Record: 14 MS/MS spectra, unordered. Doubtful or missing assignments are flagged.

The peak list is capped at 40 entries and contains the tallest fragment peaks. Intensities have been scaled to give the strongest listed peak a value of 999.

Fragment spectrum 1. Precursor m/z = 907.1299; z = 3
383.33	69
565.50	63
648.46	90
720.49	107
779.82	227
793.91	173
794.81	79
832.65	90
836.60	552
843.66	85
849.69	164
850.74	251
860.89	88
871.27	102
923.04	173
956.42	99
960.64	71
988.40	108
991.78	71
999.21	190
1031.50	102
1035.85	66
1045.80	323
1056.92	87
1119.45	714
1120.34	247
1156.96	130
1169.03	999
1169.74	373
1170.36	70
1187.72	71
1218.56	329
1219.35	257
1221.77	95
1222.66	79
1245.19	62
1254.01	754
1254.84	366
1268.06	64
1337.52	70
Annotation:
ion	m/z
y18++	1045.80
y19++ +M[+15.9949]	1119.45
y20++ +V	1169.03
y20+++	779.82
y21++ +V	1218.56
y22++ +A	1254.01
b4+	383.33
b12+	1337.52
y17++ or y9-H2O+	988.40
Candidate sequences:
#1 VIAVVM[+15.9949]DMFTDVDIFKDLLDAGFK at M+1 (confidence 0.65)
#2 VIAVVMDM[+15.9949]FTDVDIFKDLLDAGFK at M+1 (confidence 0.15)
Too few site-determining ions to place the modification firmly.
Protein match: Protein FAM83G (FAM83G, A6ND36)
Organism: Homo sapiens
Neutral mass: 2718.368 Da (M+1 peak)

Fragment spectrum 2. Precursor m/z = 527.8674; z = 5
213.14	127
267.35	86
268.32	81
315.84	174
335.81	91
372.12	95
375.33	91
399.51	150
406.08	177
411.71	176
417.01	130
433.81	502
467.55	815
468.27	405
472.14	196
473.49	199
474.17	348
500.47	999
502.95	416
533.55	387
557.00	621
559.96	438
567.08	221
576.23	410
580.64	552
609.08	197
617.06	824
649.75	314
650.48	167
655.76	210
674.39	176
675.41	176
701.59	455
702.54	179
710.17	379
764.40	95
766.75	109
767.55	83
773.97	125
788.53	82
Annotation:
ion	m/z
y9++	502.95
y10++ +N	559.96
y11++ +N	617.06
y11+++	411.71
y12++ +W	710.17
y13++ +L	766.75
b2+ +IV	213.14
Candidate sequences:
#1 IVGAPM[+57.0215]HDLLLWNNATVTTC[+57.0215]HSK (confidence 0.20)
#2 IVGAPMH[+57.0215]DLLLWNNATVTTC[+57.0215]HSK (confidence 0.10)
#3 IVGAPMHD[+57.0215]LLLWNNATVTTC[+57.0215]HSK (confidence 0.05)
Too few site-determining ions to place the modification firmly.
Neutral mass: 2634.301 Da

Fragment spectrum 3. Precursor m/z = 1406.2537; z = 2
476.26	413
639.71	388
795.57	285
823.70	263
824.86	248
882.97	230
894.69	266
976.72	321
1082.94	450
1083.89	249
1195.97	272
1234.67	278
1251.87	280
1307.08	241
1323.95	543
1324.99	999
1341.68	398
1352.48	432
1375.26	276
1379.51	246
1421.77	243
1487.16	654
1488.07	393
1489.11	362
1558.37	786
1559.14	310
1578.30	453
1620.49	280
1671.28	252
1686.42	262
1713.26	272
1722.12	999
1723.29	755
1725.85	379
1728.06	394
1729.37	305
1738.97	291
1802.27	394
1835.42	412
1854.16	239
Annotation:
ion	m/z
y4+	476.26
y5+ +Y	639.71
y7+ +LA	823.70
y8+ +A	894.69
y10+ +ST	1082.94
y11+ +L	1195.97
y13+ +YQ	1487.16
b9+	976.72
b15+	1728.06
b11-H2O+	1234.67
y12+ or b12+	1323.95
y10+ M+1	1083.89
y13+ M+1	1488.07
Candidate sequences:
#1 YSLDLASLILYAYQLSTALAYLESK at M+2 (confidence 0.55)
#2 YSLDLASLILYAYQ[+0.9840]LSTALAYLESK at M+1 (confidence 0.30)
Deamidation and a 13C precursor both add about 1 Da.
Protein match: Focal adhesion kinase 1 (PTK2, Q05397)
Organism: Homo sapiens
Neutral mass: 2810.493 Da (M+2 peak)

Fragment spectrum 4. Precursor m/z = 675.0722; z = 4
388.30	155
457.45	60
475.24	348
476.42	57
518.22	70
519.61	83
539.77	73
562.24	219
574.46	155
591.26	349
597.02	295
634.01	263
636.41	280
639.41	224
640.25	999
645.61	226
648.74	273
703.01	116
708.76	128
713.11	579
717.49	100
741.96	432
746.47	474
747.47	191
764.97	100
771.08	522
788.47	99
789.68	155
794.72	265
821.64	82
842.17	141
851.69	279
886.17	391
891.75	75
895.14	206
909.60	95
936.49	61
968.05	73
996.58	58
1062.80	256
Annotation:
ion	m/z
y4+	388.30
y5+ +S	475.24
y6+ +V	574.46
y8+ +GD	746.47
y9+ +Y	909.60
y10+ +S	996.58
b10++	539.77
b12++ +FA	648.74
b13++ +Q	713.11
b14++ +Y	794.72
b15++ +N	851.69
b16++ +S	895.14
b19++ +YGD	1062.80
b20+++ +V	741.96
b21+++ +S	771.08
y5-H2O+	457.45
b16-H2O++	886.17
y5+ M+1	476.42
y8+ M+1	747.47
Candidate sequences:
#1 N[+0.9840]GLHRPVSTDFAQYNSYGDVSGGVR (confidence 0.95)
Backbone bonds with an ion: 10 of 24
Protein match: Actin-binding LIM protein 1 (ABLIM1, O14639)
Organism: Homo sapiens
Neutral mass: 2696.260 Da
Stretches of unproven order: N1-D10, F11-A12, G18-D19, G22-R25

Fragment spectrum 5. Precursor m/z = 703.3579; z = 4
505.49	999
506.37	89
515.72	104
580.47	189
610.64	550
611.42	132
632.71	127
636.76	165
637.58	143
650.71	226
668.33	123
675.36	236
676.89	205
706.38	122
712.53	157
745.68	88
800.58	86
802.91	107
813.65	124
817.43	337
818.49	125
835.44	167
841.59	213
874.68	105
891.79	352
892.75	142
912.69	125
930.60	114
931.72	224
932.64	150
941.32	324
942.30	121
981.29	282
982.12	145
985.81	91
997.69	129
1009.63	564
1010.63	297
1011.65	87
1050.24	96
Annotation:
ion	m/z
y6+	712.53
y7+ +E	841.59
y15++	891.79
y16++ +V	941.32
y17++ +I	997.69
b7+	817.43
b8+ +I	930.60
b17++	985.81
b18++ +E	1050.24
b7+ M+1	818.49
Candidate sequences:
#1 N[+0.9840]GRPDYIIVTQRPLTDEEGTEHLR (confidence 0.60)
Neutral mass: 2809.402 Da

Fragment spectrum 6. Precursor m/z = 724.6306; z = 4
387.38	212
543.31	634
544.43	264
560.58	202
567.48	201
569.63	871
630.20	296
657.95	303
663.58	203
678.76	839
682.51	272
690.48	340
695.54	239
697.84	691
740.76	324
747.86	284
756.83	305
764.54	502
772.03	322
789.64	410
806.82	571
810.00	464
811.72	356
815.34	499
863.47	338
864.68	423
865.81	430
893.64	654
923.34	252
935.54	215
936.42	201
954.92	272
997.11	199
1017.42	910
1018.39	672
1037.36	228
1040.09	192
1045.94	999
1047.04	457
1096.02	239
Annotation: -
Candidate sequences: unassigned
Neutral mass: 2894.493 Da

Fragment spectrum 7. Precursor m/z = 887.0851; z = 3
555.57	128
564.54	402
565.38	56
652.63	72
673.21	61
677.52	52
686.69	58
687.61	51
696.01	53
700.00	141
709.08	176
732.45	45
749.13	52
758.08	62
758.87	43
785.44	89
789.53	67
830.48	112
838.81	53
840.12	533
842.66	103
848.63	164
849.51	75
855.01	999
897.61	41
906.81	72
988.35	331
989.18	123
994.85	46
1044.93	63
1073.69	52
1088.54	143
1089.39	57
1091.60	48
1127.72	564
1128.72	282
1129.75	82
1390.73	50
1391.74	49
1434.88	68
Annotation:
ion	m/z
y6+	732.45
y7+ +G	789.53
y11+	1127.72
y11++	564.54
y18++	906.81
y19++ +Y	988.35
y20++ +I	1044.93
y21++ +S	1088.54
b7+	848.63
b9+ +SR	1091.60
y18-H2O++	897.61
b7-H2O+	830.48
b14-H3PO4+	1434.88
b14-H2O++	758.08
b7+ M+1	849.51
y11+ M+1	1128.72
Candidate sequences:
#1 TS[+79.9663]SESIYSRPGSSIPGSPGHTIYAK (confidence 0.35)
#2 TSS[+79.9663]ESIYSRPGSSIPGSPGHTIYAK (confidence 0.25)
#3 T[+79.9663]SSESIYSRPGSSIPGSPGHTIYAK (confidence 0.20)
#4 TSSES[+79.9663]IYSRPGSSIPGSPGHTIYAK (confidence 0.10)
Too few site-determining ions to place the modification firmly.
Protein match: Actin-binding LIM protein 1 (ABLIM1, O14639)
Organism: Homo sapiens
Neutral mass: 2658.233 Da

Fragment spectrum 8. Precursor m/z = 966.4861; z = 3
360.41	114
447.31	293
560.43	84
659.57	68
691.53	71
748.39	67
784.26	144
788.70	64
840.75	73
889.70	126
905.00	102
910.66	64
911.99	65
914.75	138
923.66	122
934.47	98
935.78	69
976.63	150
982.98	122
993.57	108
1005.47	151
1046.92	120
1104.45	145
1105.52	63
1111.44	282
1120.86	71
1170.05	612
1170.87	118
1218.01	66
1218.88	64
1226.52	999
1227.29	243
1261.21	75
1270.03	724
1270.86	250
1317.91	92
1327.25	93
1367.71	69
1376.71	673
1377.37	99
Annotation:
ion	m/z
y3+ +NVK	360.41
y4+ +S	447.31
y5+ +L	560.43
y6+ +V	659.57
y7+ +E	788.70
y8+ +T	889.70
y9+ +S	976.63
y18++	982.98
y21++ +GGE	1104.45
b6+	691.53
b9+ +GGE	934.47
b13+	1367.71
b15++ +QA	784.26
b16++ +I	840.75
b17++ +E	905.00
b19++ +LS	1005.47
b22++ +TEV	1170.05
b23++ +L	1226.52
b24++ +S	1270.03
b21-H2O++	1111.44
b25-H2O++	1317.91
y19++ or b20-H2O++	1046.92
Candidate sequences:
#1 LVDISYGGEN[+0.9840]GFNQAIELSTEVLSNVK (confidence 0.50)
#2 LVDISYGGENGFN[+0.9840]QAIELSTEVLSNVK (confidence 0.40)
#3 LVDISYGGENGFNQ[+0.9840]AIELSTEVLSNVK (confidence 0.05)
Too few site-determining ions to place the modification firmly.
Protein match: Eukaryotic peptide chain release factor subunit 1 (ETF1, P62495)
Organism: Homo sapiens
Neutral mass: 2896.436 Da

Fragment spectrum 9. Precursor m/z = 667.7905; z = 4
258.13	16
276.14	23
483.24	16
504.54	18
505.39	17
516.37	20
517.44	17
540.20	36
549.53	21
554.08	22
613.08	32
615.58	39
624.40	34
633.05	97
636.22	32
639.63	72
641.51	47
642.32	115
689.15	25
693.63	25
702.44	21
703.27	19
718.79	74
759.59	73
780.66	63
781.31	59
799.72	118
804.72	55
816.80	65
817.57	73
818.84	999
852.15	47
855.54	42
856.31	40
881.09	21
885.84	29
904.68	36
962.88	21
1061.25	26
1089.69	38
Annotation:
ion	m/z
y2+ +EK	276.14
y13++	702.44
y15++ +NN[+0.9840]	816.80
y16++ +K	881.09
y17+++ +Y	642.32
y21+++	799.72
y22+++ +G	818.84
b11++	633.05
Candidate sequences:
#1 NTGGWNDYKNN[+0.9840]NSSNWGGGRPDEK (confidence 0.30)
#2 NTGGWNDYKN[+0.9840]NNSSNWGGGRPDEK (confidence 0.25)
#3 NTGGWNDYKNNN[+0.9840]SSNWGGGRPDEK (confidence 0.10)
#4 NTGGWNDYKNNNSSN[+0.9840]WGGGRPDEK (confidence 0.10)
Too few site-determining ions to place the modification firmly.
Neutral mass: 2667.133 Da

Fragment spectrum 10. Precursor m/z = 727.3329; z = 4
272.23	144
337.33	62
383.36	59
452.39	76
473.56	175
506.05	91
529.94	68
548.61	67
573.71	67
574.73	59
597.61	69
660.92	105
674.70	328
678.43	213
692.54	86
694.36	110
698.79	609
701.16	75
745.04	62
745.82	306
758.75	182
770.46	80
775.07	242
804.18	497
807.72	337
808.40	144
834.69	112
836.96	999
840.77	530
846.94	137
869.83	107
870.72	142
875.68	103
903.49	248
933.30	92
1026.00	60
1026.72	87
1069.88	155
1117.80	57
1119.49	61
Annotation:
ion	m/z
y2+ +PR	272.23
y10++	597.61
y13++ +PPK	758.75
y19+++	678.43
y21++ +DS	1117.80
y21+++	745.82
y22+++ +W	807.72
y24+++ +VS	869.83
y25+++ +T	903.49
b6++	337.33
b8+ +DS	875.68
b13++	660.92
b15++ +AP	745.04
b4-NH3+	383.36
b7-H2O+	770.46
Candidate sequences:
#1 QATVSWDSGGSDEAPPKPSRPGY[+79.9663]PSPR (confidence 0.65)
#2 QATVSWDSGGSDEAPPKPSRPGYPS[+79.9663]PR (confidence 0.30)
Too few site-determining ions to place the modification firmly.
Protein match: Focal adhesion kinase 1 (PTK2, Q05397)
Organism: Homo sapiens
Neutral mass: 2905.302 Da

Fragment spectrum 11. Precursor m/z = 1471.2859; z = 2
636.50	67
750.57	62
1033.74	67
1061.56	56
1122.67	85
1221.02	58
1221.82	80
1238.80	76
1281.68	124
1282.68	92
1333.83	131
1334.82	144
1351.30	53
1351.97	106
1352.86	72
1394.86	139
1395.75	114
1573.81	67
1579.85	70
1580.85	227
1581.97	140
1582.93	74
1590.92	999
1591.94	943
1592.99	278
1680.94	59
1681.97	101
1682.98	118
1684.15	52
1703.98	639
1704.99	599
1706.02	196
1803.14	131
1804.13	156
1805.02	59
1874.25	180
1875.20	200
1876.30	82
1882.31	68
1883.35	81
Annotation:
ion	m/z
y10+	1281.68
y11+ +I	1394.86
y13+ +PV	1590.92
y14+ +L	1703.98
y15+ +V	1803.14
y16+ +A	1874.25
b13+	1238.80
b14+ +L	1351.97
y8-H2O+	1061.56
y13-NH3+	1573.81
b6-NH3+	636.50
b7-H2O+	750.57
b12-NH3+	1122.67
b13-H2O+	1221.02
b13-NH3+	1221.82
b14-H2O+	1333.83
b14-NH3+	1334.82
y10+ M+1	1282.68
b14+ M+1	1352.86
y11+ M+1	1395.75
y13+ M+1	1591.94
y14+ M+1	1704.99
y15+ M+1	1804.13
y16+ M+1	1875.20
Candidate sequences:
#1 QILGQLDGGSVAVLPVIDSTNQYLLD[+57.0215]R (confidence 0.20)
#2 QILGQLDGGSVAVLPVID[+57.0215]STNQYLLDR (confidence 0.15)
Too few site-determining ions to place the modification firmly.
Neutral mass: 2940.557 Da

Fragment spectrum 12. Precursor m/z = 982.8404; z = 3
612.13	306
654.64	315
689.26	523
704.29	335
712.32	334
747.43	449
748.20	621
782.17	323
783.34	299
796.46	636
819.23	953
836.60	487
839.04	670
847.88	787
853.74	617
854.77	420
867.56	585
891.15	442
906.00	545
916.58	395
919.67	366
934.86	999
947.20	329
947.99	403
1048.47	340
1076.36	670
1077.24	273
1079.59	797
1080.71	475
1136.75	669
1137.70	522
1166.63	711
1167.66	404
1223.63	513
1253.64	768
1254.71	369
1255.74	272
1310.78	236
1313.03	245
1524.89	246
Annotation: -
Candidate sequences: no peptide assigned
Neutral mass: 2945.499 Da

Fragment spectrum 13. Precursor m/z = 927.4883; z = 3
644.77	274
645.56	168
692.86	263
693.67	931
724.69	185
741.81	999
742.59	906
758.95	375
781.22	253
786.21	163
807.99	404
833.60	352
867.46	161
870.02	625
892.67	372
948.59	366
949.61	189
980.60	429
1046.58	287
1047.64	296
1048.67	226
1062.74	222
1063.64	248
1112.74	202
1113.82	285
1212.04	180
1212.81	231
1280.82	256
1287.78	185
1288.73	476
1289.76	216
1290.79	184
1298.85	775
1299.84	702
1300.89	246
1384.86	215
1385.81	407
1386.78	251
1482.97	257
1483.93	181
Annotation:
ion	m/z
y7+	833.60
y8+ +N[+0.9840]	948.59
y9+ +D	1063.64
y11+ +PK	1288.73
y12+ +P	1385.81
y12++	693.67
y13+ +P	1482.97
y13++	741.81
b10+	1112.74
b12+ +VS	1298.85
b22++	1212.04
y9-NH3+	1046.58
b12-H2O+	1280.82
y8+ M+1	949.61
y11+ M+1	1289.76
b12+ M+1	1299.84
y12+ M+1	1386.78
y13+ M+1	1483.93
Candidate sequences:
#1 QVAVRPQSVFVSPPPKDN[+0.9840]NLSC[+57.0215]ALR (confidence 0.75)
#2 QVAVRPQSVFVSPPPKDNN[+0.9840]LSC[+57.0215]ALR (confidence 0.10)
Too few site-determining ions to place the modification firmly.
Protein match: SH3 and PX domain-containing protein 2A (SH3PXD2A, Q5TCZ1)
Organism: Homo sapiens
Neutral mass: 2779.443 Da

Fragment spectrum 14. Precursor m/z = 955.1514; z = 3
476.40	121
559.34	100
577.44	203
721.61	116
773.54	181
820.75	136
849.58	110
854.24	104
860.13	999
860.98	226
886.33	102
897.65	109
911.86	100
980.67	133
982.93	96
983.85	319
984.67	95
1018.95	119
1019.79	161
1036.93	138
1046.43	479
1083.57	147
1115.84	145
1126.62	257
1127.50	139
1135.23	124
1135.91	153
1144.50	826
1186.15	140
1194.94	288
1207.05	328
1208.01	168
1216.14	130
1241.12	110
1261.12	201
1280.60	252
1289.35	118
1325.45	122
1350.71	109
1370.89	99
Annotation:
ion	m/z
y7+	721.61
y8+ +Q	849.58
y9+ +M	980.67
y21++	1046.43
y23++ +PV	1144.50
y24++ +T	1194.94
b4+	476.40
b5+ +T	577.44
b7+ +PV	773.54
b11+	1083.57
b17++	820.75
b18++ +M	886.33
b22++	1115.84
b25++ +TVE	1280.60
y23-H2O++	1135.23
b5-H2O+	559.34
b24-H2O++	1207.05
Candidate sequences:
#1 [+57.0215]-ASFITPVPGGVGPMTVAMLMQSTVESAK (confidence 0.40)
Neutral mass: 2862.432 Da

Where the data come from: The biological source of the sample is Homo sapiens. Protease for the digest: trypsin. The spectra were recorded on LTQ Orbitrap Velos. Low-resolution MS/MS; allow 0.5 m/z on fragment masses.